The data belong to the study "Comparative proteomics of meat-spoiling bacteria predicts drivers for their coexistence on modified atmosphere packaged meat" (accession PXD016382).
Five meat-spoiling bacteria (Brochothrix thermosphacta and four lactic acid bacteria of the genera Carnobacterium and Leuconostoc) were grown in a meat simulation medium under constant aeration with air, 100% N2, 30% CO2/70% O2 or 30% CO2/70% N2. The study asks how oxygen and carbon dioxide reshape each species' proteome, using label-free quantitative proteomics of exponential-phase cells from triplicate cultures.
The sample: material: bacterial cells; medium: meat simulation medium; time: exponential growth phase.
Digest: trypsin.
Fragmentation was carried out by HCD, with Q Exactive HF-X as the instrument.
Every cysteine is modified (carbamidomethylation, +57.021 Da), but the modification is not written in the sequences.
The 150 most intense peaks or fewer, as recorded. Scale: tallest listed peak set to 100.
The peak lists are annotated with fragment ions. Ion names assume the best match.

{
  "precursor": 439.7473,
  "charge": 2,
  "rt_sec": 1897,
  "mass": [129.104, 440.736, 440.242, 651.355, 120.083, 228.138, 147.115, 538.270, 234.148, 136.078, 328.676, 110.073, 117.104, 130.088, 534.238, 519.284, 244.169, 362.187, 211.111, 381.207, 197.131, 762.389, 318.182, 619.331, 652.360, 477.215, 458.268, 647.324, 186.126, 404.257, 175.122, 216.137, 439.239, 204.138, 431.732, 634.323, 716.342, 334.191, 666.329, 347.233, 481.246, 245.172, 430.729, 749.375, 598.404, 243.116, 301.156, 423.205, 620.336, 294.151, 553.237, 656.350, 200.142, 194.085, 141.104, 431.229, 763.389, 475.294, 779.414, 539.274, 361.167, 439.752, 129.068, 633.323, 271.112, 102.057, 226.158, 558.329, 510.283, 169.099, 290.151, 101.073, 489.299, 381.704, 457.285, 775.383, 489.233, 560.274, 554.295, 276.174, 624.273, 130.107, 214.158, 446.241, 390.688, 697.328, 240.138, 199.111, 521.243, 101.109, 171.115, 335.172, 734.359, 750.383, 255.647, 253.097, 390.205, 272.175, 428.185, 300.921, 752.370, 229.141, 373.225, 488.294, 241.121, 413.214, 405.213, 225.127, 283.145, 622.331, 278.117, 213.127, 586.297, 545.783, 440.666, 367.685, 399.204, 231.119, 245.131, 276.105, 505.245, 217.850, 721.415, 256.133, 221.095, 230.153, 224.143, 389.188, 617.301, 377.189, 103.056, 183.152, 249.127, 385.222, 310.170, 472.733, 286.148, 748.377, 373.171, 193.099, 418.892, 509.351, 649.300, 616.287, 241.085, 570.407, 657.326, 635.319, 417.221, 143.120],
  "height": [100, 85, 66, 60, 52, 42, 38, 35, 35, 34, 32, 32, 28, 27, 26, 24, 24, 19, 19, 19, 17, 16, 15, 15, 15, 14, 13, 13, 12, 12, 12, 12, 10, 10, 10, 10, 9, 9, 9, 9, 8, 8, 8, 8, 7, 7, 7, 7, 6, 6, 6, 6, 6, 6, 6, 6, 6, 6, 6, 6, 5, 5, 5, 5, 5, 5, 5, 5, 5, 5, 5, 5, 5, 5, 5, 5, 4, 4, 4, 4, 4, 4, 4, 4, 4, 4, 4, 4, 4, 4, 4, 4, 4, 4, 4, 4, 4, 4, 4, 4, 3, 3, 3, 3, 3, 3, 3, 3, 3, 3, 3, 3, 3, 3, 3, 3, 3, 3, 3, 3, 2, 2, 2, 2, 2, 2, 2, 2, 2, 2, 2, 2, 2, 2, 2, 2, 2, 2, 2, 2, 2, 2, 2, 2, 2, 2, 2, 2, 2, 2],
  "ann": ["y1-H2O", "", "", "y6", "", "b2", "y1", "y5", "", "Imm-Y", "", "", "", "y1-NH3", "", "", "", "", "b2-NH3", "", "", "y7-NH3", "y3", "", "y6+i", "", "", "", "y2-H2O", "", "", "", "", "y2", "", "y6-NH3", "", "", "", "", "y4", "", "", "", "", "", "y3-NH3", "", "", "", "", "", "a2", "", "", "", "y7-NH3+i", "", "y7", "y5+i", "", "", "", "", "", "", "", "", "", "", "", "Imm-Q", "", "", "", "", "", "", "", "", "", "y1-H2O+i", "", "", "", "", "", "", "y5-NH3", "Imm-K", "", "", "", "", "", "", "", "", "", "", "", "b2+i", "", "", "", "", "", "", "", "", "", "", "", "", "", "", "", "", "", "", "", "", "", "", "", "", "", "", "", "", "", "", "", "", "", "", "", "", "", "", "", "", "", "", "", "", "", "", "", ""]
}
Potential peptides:
1. VQLGYNGK | secure, 99%
PTMs: none; Molecular formula: C39H63N11O12; Precursor mass error: +16.2 ppm; Taxon: Brochothrix thermosphacta; Cleavage: one end was not made by the enzyme